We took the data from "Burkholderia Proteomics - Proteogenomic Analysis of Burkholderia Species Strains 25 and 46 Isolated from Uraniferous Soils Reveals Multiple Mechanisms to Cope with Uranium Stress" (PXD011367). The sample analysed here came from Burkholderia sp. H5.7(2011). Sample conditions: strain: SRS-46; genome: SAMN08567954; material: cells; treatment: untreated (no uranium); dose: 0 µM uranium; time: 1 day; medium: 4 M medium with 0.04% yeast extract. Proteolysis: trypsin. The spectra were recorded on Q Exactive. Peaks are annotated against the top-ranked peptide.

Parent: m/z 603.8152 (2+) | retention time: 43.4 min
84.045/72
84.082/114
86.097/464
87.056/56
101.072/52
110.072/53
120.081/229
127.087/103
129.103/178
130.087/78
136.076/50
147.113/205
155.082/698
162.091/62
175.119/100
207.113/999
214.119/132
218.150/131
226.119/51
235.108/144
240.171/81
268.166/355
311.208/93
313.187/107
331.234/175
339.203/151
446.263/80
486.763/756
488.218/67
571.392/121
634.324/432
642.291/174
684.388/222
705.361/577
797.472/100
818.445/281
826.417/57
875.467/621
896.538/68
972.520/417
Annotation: [(84.082, "immonium K-17"), (86.097, "immonium L/I"), (120.081, "immonium F"), (127.087, "internal-PG-28"), (129.103, "y1-18"), (130.087, "y1-17"), (147.113, "y1"), (155.082, "internal-PG"), (207.113, "a2"), (218.150, "y2"), (235.108, "b2"), (268.166, "internal-PGL"), (331.234, "y3"), (339.203, "internal-PGLA"), (446.263, "y4"), (486.763, "y10(2+)"), (634.324, "y6"), (705.361, "y7"), (818.445, "y8"), (875.467, "y9"), (972.520, "y10")]
ID: SFPGLAGMDLAK - 99%
Modified residues: none | Molecular formula: C54H87N13O16S | Calculated mass: 1205.6114 Da | Matched intensity: 81% | Backbone bonds with an ion: 9 of 11